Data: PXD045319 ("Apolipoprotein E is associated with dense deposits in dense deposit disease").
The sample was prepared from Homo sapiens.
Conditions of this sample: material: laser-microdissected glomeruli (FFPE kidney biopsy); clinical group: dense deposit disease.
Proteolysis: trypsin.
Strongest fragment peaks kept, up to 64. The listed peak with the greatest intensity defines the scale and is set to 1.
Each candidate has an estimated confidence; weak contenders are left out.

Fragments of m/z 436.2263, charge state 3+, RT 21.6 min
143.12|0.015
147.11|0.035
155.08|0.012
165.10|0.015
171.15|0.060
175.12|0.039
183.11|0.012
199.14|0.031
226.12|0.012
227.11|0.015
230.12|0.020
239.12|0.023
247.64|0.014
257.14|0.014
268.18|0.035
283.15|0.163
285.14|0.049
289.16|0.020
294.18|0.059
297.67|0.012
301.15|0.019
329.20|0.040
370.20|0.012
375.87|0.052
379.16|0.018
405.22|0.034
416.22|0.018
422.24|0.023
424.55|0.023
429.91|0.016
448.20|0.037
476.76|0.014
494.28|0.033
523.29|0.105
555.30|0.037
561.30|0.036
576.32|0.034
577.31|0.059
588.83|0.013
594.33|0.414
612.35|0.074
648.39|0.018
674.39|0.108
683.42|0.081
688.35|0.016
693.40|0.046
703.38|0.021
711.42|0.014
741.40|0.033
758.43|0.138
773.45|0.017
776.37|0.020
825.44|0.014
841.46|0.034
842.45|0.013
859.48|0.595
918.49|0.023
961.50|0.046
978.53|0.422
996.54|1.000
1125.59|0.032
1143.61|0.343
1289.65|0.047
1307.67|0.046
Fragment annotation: 155.08 [internal PG], 165.10 [y3^2], 175.12 [y1], 239.12 [internal HT], 257.14 [internal FH-28], 283.15 [a2], 285.14 [internal FH], 329.20 [y3], 448.20 [b3], 555.30 [y5-17], 741.40 [y7-17], 758.43 [y7], 841.46 [y8-18], 842.45 [y8-17], 859.48 [y8], 978.53 [y9-18], 996.54 [y9], 1125.59 [y10-18], 1143.61 [y10]
Peptide call: YFHTSVSRPGR (confidence 0.99)
Mods: none; Share of listed intensity explained: 62%; Backbone bonds with an ion: 6 of 10; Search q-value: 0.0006; Protein: HLA class I histocompatibility antigen, alpha chain E (HLA-E, P13747); Protein positions: 28-38; Protein's organism: Homo sapiens; Neutral mass: 1305.657 Da; Stretches of unproven order: S5-R8, P9-G10
Probable co-eluting peptide: KRPETVATQFK, charge 3, m/z 435.58; its peaks: 147.11 [y1], 294.18 [y2], 422.24 [y3], 523.29 [y4], 594.33 [y5], 612.35 [b5], 693.40 [y6], 711.42 [b6]